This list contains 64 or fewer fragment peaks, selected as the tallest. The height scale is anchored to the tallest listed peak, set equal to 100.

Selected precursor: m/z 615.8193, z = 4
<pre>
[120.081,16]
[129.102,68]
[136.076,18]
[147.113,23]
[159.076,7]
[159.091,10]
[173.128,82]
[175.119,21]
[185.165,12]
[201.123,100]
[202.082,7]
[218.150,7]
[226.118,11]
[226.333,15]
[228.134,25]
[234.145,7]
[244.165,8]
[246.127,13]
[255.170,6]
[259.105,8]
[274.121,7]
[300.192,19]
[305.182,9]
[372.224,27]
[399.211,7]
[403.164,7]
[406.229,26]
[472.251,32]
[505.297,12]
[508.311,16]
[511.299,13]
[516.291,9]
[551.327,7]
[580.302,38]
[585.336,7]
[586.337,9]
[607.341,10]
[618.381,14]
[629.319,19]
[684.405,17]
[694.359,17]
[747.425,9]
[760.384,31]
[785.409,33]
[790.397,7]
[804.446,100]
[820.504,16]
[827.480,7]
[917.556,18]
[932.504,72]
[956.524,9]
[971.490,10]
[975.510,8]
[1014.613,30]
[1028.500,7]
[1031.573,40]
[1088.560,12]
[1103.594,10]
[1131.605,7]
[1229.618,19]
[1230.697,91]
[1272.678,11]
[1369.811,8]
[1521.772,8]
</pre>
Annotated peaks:
m/z 147.11: y1 +K
m/z 372.22: y3 +PQ
m/z 684.41: y6 +AQL
m/z 1088.56: b11
m/z 580.30: b12(2+) +A
m/z 1272.68: b13 +I
m/z 694.36: b14(2+) +D
m/z 129.10: y1-18
Candidates, best first: {"GARPGLGLHDNAIDSGSSAAQLPQK": "90%"}
Modifications: none
Elemental formula: C103H170N34O36
Mass error: -1.5 ppm
Matched intensity: 16%
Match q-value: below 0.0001
Measured neutral mass: 2459.248 Da
Residues whose order the peaks leave open: G1-N11, S15-A19, A20-L22, P23-Q24
Looks chimeric with: SLVQGELVTASK (2+), giving b2 201.12, y2 234.15, b3 300.19, y3 305.18, y4 406.23, y5 505.30, y6 618.38, y7 747.43, y8 804.45, y9 932.50, y10 1031.57

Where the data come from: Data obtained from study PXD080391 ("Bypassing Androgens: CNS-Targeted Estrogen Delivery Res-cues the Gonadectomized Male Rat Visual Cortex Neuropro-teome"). Source species: Rattus norvegicus. Experimental condition: strain: Brown Norway; material: visual cortex. Digest: trypsin. Instrument for these spectra: Orbitrap Exploris 480.